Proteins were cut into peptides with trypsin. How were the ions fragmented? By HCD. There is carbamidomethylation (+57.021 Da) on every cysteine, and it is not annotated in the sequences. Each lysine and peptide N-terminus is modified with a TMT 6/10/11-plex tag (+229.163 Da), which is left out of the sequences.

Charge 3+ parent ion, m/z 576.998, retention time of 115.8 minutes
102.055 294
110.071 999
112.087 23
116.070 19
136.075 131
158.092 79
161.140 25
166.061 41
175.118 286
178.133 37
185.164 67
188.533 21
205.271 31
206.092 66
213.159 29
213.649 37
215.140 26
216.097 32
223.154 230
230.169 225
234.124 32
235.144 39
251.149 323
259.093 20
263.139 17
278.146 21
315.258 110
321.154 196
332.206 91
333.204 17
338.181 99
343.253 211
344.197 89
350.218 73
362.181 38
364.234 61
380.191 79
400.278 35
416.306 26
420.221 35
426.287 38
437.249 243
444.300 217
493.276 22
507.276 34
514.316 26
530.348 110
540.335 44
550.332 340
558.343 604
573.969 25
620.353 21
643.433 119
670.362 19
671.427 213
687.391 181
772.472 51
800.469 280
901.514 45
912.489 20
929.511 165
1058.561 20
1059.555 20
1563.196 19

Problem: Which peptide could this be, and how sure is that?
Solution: LTNLEELHLVYR (confidence 99%)

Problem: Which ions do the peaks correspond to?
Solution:
y1	175.118
y2	338.181
y3	437.249
y4	550.332
y5	687.391
y5 2+	344.197
y8	1058.561
b1	343.253
b2	444.300
b3	558.343
b4	671.427
b5	800.469
b6	929.511
y1-NH3	158.092
y2-NH3	321.154
y3-NH3	420.221
y5-NH3	670.362
b2-H2O	426.287
b3-H2O	540.335
b6-NH3	912.489
a1	315.258
a2	416.306
a3	530.348
a4	643.433
a5	772.472
a6	901.514
internal LV-CO	185.164
internal LV	213.159
internal TN	216.097
internal LH-CO	223.154
internal VY-CO	235.144
internal LH	251.149
internal EE	259.093
internal VY	263.139
internal HLV	350.218
internal ELH-H2O	362.181
internal LHL	364.234
internal ELH	380.191
internal ELHL	493.276
E immonium	102.055
H immonium	110.071
R-NH3 immonium	112.087
Y immonium	136.075
cleaved tag	230.169
y8 iso1	1059.555

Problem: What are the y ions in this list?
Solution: y1, y2, y3, y4, y5 and y8.

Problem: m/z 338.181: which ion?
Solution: Ion: y2. m/z: 338.181. Corresponds to the last 2 residues (YR), charge 1+.

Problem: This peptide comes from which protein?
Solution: T-complex-associated-testis-expressed 1 (TCTE1, A0A671UEV4), residues 197 to 208.